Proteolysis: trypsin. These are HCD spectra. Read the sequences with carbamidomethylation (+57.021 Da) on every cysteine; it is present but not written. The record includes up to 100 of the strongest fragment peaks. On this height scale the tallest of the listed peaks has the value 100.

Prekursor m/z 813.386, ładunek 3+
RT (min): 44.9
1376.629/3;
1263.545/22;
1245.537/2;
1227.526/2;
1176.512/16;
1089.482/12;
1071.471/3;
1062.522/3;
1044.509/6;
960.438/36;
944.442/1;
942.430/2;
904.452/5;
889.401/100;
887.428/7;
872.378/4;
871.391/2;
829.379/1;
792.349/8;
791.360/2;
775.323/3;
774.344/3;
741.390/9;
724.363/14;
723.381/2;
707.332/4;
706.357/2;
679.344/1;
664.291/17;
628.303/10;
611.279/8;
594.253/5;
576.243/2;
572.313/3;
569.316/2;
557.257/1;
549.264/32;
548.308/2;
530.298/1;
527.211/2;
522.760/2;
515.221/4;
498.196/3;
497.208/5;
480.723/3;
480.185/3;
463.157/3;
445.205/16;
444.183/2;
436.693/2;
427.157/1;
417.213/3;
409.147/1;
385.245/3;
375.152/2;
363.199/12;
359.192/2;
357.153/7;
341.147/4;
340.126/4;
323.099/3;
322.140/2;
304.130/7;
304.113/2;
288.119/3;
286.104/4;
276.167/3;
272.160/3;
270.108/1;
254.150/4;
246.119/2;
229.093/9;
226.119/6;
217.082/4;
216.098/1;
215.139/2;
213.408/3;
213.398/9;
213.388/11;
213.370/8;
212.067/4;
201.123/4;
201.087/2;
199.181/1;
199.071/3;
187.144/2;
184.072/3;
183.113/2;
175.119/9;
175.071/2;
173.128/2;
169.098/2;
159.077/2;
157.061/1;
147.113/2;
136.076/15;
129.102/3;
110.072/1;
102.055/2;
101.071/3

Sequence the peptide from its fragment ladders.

Charge 3+ and m/z 813.386 put the neutral mass of the precursor at 2437.136 Da.

Take water plus a proton (19.018) as the start and read the y series from the C-terminus:
y1 175.119: +156.101 = R
y2 276.167: +101.048 = T
y3 363.199: +87.032 = S
y(n) 549.264: +186.065 = a gap consistent with W, or A + D, or E + G
y(n) 664.291: +115.027 = D
y(n) 792.349: +128.058 = Q
y(n) 889.401: +97.052 = P
y(n) 960.438: +71.037 = A
y(n) 1089.482: +129.044 = E
y(n) 1176.512: +87.030 = S
y(n) 1263.545: +87.033 = S
y(n) 1376.629: +113.084 = L/I
MH+ - last y ion: 1061.51 = an open gap

b series, read from the N-terminus, starting from a proton (1.007):
b2 229.093: +228.086 = a gap consistent with M + P, or N + N
b3 357.153: +128.060 = Q
b4 444.183: +87.030 = S
b5 515.221: +71.038 = A
b6 628.303: +113.082 = L/I
b7 741.390: +113.087 = L/I
b8 904.452: +163.062 = Y
b10 1062.522: +158.070 = a gap consistent with A + S, or G + T

That gives {228.086}QSALLY{158.070}LSSEAPQD{186.065}STR; these steps do not settle the rest. Read L as L or I.

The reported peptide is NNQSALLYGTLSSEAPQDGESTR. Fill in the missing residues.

228.086 Da is NN, whose residues add up to 228.086.
158.070 Da is GT, whose residues add up to 158.069.
186.065 Da is GE, whose residues add up to 186.064.
Calculated mass 2437.136 Da; observed 2437.136 Da.

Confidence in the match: 0.99
Fragment annotation: 175.119: y1 | 276.167: y2 | 363.199: y3 | 549.264: y5 | 664.291: y6 | 792.349: y7 | 889.401: y8 | 445.205: y8++ | 960.438: y9 | 480.723: y9++ | 1089.482: y10 | 1176.512: y11 | 1263.545: y12 | 1376.629: y13 | 229.093: b2 | 357.153: b3 | 444.183: b4 | 515.221: b5 | 628.303: b6 | 741.390: b7 | 904.452: b8 | 1062.522: b10 | 774.344: y7-H2O | 775.323: y7-NH3 | 871.391: y8-H2O | 872.378: y8-NH3 | 436.693: y8-NH3++ | 942.430: y9-H2O | 1071.471: y10-H2O | 1245.537: y12-H2O | 212.067: b2-NH3 | 340.126: b3-NH3 | 427.157: b4-NH3 | 497.208: b5-H2O | 498.196: b5-NH3 | 611.279: b6-NH3 | 723.381: b7-H2O | 724.363: b7-NH3 | 887.428: b8-NH3 | 944.442: b9-NH3 | 1044.509: b10-H2O | 157.061: SS-H2O internal | 159.077: SA internal | 169.098: AP internal | 173.128: LS-CO internal | 175.071: SS internal | 183.113: LS-H2O internal | 187.144: TL-CO internal | 199.071: SE-H2O internal | 201.087: EA internal | 201.123: LS internal | 215.139: TL internal | 216.098: QS internal | 217.082: SE internal | 226.119: PQ internal | 254.150: SAL-H2O internal | 270.108: SEA-H2O internal | 272.160: SAL internal | 286.104: SSE-H2O internal | 288.119: SEA internal | 304.113: SSE internal | 304.130: YGT-H2O internal | 322.140: YGT internal | 341.147: PQD internal | 359.192: GTLS internal | 375.152: SSEA internal | 385.245: SALL internal | 527.211: PQDGE internal | 101.071: Imm-Q | 102.055: Imm-E | 136.076: Imm-Y